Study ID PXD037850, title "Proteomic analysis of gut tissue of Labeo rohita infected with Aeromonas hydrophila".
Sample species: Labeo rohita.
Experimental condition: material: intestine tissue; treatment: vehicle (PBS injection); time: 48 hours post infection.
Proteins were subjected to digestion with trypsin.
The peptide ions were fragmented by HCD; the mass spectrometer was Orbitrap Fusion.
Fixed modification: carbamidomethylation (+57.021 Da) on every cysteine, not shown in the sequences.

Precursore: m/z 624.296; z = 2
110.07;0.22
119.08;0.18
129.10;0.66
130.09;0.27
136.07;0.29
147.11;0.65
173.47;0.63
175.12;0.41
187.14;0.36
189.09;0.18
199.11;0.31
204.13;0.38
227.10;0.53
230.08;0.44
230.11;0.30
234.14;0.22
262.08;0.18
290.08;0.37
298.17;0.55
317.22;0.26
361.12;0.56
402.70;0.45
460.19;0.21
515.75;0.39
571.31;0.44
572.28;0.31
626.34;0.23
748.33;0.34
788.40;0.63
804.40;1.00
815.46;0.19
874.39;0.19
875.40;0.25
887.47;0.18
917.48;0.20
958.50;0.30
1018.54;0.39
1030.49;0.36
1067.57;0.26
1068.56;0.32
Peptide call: CEAVYPQPQR (prob. 90%)
Molecular formula: C53H82N16O17S
Theoretical neutral mass: 1246.5765 Da
Bond coverage: 4 of 9
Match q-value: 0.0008
Taxon: Labeo rohita
Precursor neutral mass: 1246.577 Da
Order not fixed by the main ion series: C1-E2, Y5-Q9
Matched peaks: y1 (175.12); y6 (788.40); y7 (887.47); y8 (958.50); b2 (290.08); b3 (361.12); b4 (460.19); a2 (262.08); imm. Y (136.07)